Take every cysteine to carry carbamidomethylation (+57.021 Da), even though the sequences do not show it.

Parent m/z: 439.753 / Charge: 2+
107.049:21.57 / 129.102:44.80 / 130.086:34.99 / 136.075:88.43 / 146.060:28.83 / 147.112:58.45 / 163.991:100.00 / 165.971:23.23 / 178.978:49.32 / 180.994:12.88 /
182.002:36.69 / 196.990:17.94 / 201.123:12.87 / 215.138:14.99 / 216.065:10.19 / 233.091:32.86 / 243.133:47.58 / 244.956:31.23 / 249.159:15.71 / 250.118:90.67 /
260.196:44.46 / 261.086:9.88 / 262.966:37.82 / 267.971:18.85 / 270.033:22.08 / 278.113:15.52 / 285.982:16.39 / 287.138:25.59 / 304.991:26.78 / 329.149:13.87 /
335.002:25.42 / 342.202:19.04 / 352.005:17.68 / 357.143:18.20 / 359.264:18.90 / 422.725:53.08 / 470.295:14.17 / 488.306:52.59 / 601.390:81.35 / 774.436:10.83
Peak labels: 147.112 y1; 260.196 y2; 359.264 y3; 488.306 y4; 601.390 y5; 278.113 b2; 129.102 y1-H2O; 130.086 y1-NH3; 470.295 y4-H2O; 261.086 b2-NH3; 250.118 a2; 342.202 internal LEV; 136.075 imm(Y)
Peptide: NYLEVLK
Posterior probability: 0.99
Not ruled out: nothing close
Modifications: none; Elemental formula: C41H67N9O12; Calculated monoisotopic mass: 877.4909 Da; Intensity explained: 44%; Bonds covered: 5 of 6

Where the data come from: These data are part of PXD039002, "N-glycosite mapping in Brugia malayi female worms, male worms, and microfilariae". The sample analysed here came from Brugia malayi. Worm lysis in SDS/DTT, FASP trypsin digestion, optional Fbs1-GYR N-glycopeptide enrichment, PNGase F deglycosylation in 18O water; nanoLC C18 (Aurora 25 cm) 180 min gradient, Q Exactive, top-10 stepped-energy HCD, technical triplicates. Sample conditions: material: whole worms; time: adult female; treatment: PNGase F deglycosylation in 18O water; extract: total tryptic peptides (no enrichment). Digestion protease: trypsin. The mass spectrometer used was Q Exactive, with HCD as the fragmentation method.